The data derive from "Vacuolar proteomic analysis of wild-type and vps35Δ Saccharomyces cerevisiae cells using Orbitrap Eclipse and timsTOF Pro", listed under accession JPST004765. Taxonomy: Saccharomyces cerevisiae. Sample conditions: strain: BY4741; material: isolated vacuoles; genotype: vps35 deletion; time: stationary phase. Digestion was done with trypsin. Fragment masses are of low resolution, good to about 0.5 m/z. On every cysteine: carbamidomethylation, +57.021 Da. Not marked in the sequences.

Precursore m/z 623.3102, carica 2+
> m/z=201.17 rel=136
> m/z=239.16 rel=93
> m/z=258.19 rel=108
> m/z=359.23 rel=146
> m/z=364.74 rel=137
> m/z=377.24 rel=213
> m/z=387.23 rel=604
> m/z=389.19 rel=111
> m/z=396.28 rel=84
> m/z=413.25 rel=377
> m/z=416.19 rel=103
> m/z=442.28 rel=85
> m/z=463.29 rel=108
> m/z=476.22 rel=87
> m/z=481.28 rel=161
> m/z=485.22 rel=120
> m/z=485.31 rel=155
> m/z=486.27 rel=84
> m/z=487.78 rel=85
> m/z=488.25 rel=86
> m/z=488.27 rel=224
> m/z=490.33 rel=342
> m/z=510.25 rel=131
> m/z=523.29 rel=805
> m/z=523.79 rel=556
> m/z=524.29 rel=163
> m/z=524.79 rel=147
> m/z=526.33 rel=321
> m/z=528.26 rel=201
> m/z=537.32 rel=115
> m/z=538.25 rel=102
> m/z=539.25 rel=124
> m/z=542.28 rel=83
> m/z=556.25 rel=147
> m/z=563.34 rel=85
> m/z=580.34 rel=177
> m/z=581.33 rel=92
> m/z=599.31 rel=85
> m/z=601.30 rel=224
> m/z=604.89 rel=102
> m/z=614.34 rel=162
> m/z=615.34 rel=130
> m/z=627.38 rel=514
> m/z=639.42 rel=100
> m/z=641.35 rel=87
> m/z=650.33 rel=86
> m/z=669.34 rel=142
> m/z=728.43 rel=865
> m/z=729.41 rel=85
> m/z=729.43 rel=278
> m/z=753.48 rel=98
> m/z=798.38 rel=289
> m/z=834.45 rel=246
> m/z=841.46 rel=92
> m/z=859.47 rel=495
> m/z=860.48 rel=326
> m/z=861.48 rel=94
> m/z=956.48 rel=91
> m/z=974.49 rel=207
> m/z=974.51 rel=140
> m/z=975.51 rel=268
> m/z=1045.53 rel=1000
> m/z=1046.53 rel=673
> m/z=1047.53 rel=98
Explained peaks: b2 = 201.17; a4 or y3-H2O = 359.23; y6²⁺ = 364.74; y3 = 377.24; b4 = 387.23; y8²⁺ = 487.78; y4 = 490.33; y9²⁺ = 523.29; b6-H2O = 601.30; parent-H2O²⁺ = 614.34; y5 = 627.38; y6 = 728.43; y6 13C = 729.41; y7-H2O or a8 = 841.46; y7 = 859.47; y7 13C = 860.48; y8-H2O = 956.48; y8 = 974.49; y9 = 1045.53; y9 13C = 1046.53
Sequence: SIADMTHLETK (secure)
PTMs: none | Molecular formula: C52H88N14O19S | Error: -1.0 ppm | Cleavages seen: 7 of 10 | Source protein: E3 ubiquitin-protein ligase BRE1 (BRE1, Q07457) | Protein positions: 581-591 | Protein's organism: Saccharomyces cerevisiae | Precursor neutral mass: 1244.606 Da | Residues the ladder does not order: S1-I2, E9-K11